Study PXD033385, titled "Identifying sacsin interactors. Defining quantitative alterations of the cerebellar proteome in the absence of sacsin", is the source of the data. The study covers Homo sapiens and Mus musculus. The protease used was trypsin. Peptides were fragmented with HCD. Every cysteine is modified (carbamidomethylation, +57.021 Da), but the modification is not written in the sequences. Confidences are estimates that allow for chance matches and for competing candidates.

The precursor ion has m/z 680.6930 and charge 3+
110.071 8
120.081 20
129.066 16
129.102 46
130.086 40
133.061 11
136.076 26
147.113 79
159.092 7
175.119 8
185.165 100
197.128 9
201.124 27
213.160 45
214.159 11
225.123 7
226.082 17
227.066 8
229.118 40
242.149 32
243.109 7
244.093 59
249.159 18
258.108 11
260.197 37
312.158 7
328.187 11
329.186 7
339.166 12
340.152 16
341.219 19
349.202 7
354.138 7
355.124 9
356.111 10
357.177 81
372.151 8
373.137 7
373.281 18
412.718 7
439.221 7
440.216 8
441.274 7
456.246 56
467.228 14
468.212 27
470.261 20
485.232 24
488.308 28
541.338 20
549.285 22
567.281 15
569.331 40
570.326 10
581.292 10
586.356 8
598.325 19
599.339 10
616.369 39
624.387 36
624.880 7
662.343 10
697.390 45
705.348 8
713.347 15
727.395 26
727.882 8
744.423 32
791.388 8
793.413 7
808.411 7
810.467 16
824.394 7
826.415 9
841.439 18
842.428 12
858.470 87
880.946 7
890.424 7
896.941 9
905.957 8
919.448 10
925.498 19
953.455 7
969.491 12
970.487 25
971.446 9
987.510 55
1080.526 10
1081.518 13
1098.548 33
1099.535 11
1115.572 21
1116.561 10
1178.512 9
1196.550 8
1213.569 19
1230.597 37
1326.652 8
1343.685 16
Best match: VLQDLQLDQENQQDLLK, probability 99%
Molecular formula: C87H146N24O32; Cleavages seen: 15 of 16; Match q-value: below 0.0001; From protein: Leucine zipper transcription factor-like protein 1 (Lztfl1, Q9JHQ5); Protein's organism: Mus musculus; Observed mass: 2039.057 Da
Peak labels: y_1-H2O 129.102; y_1-NH3 130.086; y_1 147.113; a_2 185.165; internal DL-CO 201.124; b_2 213.160; internal DL 229.118; internal LQ 242.149; internal NQ 243.109; internal QD 244.093; internal QE 258.108; y_2 260.197; b_3 341.219; internal QEN-H2O 354.138; internal DQE-H2O 355.124; internal LQD 357.177; internal QEN 372.151; internal DQE 373.137; y_3 373.281; b_4-NH3 439.221; b_4 456.246; internal LQDL 470.261; y_4 488.308; a_5 541.338; y_9-H2O 2+ 549.285; b_5 569.331; y_5-NH3 599.339; y_5 616.369; b_6 697.390; y_6-NH3 727.395; y_6 744.423; b_7 810.467; y_7-NH3 841.439; y_7 858.470; b_8 925.498; y_8-H2O 969.491; y_8-NH3 970.487; y_8 987.510; y_9-NH3 1098.548; y_9 1115.572; y_10-NH3 1213.569; y_10 1230.597; y_11-NH3 1326.652; y_11 1343.685